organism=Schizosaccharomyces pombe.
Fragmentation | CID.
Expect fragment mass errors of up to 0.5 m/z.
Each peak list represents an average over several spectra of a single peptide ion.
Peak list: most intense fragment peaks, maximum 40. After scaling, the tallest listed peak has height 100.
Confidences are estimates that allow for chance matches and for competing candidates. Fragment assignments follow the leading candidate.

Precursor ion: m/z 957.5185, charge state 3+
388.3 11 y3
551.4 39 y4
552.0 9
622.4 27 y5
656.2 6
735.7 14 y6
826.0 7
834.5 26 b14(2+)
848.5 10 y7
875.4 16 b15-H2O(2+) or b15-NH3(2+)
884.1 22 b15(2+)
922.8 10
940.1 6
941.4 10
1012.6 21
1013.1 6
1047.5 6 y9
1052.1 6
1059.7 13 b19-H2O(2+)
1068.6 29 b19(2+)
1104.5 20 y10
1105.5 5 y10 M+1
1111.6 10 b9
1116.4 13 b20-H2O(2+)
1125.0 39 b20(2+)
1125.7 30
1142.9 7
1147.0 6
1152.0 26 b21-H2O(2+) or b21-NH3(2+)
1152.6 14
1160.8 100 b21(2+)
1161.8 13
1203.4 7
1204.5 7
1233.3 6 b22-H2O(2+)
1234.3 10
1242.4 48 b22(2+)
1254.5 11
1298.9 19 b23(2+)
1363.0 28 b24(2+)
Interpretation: DYEQVLHLIQNSNLVGQAIIAYLQK - good, 90%
Monoisotopic mass: 2869.5338 Da
Intensity explained: 74%
Backbone bonds with an ion: 11 of 24
Source protein: Putative coatomer subunit alpha (SPBPJ4664.04, Q96WV5)
Taxon: Schizosaccharomyces pombe
Residues whose order the peaks leave open: D1-I9, Q10-L14, Q17-A18